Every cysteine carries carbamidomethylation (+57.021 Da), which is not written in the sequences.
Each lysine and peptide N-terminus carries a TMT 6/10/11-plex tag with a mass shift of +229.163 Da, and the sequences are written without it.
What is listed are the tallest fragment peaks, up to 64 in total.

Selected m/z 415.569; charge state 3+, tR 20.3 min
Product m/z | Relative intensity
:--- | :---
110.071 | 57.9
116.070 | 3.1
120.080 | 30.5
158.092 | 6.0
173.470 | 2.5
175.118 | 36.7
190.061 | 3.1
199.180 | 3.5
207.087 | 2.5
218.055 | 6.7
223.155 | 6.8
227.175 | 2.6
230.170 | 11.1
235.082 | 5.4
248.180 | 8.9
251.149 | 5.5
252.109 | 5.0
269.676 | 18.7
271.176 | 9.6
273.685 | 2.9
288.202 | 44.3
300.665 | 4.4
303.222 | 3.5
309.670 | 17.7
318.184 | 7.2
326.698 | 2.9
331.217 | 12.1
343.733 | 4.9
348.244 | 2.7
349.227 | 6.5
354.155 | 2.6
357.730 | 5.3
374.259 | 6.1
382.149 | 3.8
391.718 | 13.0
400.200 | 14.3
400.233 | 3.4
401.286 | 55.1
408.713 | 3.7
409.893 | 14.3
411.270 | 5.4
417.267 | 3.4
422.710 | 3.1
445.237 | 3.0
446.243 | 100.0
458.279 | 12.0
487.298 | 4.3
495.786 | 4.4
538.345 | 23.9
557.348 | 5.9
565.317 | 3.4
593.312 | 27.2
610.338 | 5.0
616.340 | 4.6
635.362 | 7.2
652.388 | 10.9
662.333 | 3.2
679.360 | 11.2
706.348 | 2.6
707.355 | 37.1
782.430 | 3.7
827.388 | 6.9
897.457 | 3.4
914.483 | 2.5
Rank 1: TN[+0.9840]FNHILR
Estimated confidence: confident, 99%
Other possibilities: -
Formula: C53[13C]4H90N15[15N]O15
Calculated monoisotopic mass: 1243.6876 Da
Explained intensity: 79%
Backbone bonds with an ion: 7 of 7
Protein match: Putative ribosomal protein (CTHT_0026460, G0S6J7)
Protein positions: 9-16
Order taken from the database: none
Peak annotations:
H immonium 110.071
F immonium 120.080
y1-17 158.092
y1 175.118
int IL-28 199.180
int HI-28 223.155
int IL 227.175
cleaved tag 230.170
int HI 251.149
int NH 252.109
y4^2 269.676
y2-17 271.176
y2 288.202
a1 303.222
y5-17^2 318.184
y5^2 326.698
b1 331.217
y6-17^2 391.718
y6^2 400.233
y3 401.286
parent-17^3 409.893
b5^2 422.710
b2 446.243
y4 538.345
a3 565.317
b3 593.312
y5-17 635.362
y5 652.388
a4 679.360
b4 707.355
y6-17 782.430
b5-17 827.388
y7-17 897.457
y7 914.483

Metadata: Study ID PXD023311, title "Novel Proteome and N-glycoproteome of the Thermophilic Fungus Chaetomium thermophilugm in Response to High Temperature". Species sampled: Thermochaetoides thermophila. Recorded for this sample: strain: CGMCC 3.17990; material: mycelium; medium: CCM medium; time: 3 days growth; temperature: 30, 50 and 55 °C mixed in one TMT set; fraction: 14. Peptides were produced with trypsin as the protease. The spectra come from Q Exactive Plus, and fragmentation was by HCD.